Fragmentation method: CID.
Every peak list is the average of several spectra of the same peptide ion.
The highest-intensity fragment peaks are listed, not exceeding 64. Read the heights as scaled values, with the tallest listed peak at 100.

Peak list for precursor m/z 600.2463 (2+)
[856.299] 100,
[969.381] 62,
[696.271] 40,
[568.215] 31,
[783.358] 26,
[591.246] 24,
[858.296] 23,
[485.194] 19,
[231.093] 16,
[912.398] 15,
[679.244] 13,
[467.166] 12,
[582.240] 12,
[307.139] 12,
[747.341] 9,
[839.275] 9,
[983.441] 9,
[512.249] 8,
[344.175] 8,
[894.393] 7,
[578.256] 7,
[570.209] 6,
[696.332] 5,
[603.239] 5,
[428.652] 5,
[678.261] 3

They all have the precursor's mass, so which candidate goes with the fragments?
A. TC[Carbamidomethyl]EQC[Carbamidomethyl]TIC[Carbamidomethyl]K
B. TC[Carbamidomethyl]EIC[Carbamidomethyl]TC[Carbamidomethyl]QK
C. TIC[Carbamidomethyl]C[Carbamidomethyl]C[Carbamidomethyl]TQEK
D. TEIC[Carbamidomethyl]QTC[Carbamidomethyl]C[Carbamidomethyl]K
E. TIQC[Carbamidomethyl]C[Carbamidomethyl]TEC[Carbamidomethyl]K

(D)
b and y ions matched: 2 for A, 1 for B, 0 for C, 10 for D and 1 for E.

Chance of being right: 99%
Peak labels: b2 = 231.093, y2 = 307.139, b3 = 344.175, y6^2+ = 428.652, y3 = 467.166, y7^2+ = 485.194, y4 = 568.215, y5-18 = 678.261, y5-17 = 679.244, y5 = 696.271, y6-17 = 839.275, y6 = 856.299, y7 = 969.381